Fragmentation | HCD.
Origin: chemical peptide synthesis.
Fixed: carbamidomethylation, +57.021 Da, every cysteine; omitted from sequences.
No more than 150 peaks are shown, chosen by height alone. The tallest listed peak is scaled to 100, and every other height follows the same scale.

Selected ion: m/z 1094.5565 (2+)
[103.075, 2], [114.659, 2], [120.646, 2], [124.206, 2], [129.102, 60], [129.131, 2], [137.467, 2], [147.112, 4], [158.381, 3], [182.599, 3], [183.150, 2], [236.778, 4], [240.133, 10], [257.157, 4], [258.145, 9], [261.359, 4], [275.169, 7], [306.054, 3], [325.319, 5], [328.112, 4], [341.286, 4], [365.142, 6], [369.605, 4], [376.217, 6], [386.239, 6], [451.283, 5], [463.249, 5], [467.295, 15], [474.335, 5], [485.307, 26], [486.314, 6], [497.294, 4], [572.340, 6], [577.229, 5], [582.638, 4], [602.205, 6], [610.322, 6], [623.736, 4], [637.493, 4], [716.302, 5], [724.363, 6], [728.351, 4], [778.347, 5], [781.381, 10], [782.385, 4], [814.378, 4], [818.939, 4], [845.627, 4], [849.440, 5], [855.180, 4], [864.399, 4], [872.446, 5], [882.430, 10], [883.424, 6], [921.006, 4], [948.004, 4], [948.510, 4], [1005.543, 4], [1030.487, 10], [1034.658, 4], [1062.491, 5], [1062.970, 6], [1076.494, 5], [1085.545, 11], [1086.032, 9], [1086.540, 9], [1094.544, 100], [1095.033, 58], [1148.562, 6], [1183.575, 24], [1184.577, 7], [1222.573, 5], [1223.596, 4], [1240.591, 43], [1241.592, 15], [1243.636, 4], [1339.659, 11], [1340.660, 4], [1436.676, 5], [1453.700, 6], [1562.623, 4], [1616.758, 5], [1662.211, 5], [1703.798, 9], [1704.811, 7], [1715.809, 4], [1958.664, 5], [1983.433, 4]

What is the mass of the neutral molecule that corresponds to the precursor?
Neutral mass: 2187.098 Da; formula: (m/z − 1.00728) × 2.

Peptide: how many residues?
The peptide has 21 residues.

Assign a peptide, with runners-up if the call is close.
GSLKVSYNVGPGFTGNFSTQK
Posterior probability: 99%

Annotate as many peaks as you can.
129.102 is y1-H2O+, 147.112 is y1+, 240.133 is b3-H2O+, 258.145 is b3+, 275.169 is y2+, 365.142 is int SYN, 376.217 is y3+, 386.239 is b4+, 463.249 is y4+, 467.295 is b5-H2O+, 485.307 is b5+, 486.314 is b5+ M+1, 572.340 is b6+, 610.322 is y5+, 724.363 is y6+, 781.381 is y7+, 782.385 is y7+ M+1, 849.440 is b8+, 882.430 is y8+, 1005.543 is b10+, 1085.545 is precursor-H2O++, 1086.032 is precursor-NH3++, 1086.540 is precursor-NH3++ M+1, 1183.575 is y11+, 1184.577 is y11+ M+1, 1222.573 is y12-H2O+, 1240.591 is y12+, 1241.592 is y12+ M+1, 1339.659 is y13+, 1340.660 is y13+ M+1, 1436.676 is y14-NH3+, 1453.700 is y14+, 1616.758 is y15+, 1703.798 is y16+, 1704.811 is y16+ M+1